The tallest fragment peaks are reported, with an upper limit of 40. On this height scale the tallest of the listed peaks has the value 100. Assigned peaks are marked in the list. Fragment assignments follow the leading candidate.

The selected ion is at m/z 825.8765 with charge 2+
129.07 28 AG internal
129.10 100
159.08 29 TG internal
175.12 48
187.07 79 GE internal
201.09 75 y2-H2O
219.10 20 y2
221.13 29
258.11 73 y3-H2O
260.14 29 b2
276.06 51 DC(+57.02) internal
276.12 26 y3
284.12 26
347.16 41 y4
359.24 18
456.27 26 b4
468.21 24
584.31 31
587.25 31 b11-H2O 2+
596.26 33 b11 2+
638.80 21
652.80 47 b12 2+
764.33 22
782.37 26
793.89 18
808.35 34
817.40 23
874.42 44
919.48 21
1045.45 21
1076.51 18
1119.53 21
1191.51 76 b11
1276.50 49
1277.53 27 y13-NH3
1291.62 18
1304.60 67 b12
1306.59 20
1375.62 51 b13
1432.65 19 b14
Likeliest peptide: KMPVTTGDC(+57.02)SNIAGEA
Conf.: high, 90%
Calculated monoisotopic mass: 1649.7389 Da
Backbone bonds with an ion: 6 of 15
Termini: one end was not made by the enzyme

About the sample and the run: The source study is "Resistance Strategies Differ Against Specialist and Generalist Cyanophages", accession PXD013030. Sample details: organism: Synechococcus; treatment: uninfected. The enzyme used for digestion was trypsin. Peptides were fragmented with HCD and the spectra were recorded on Q Exactive.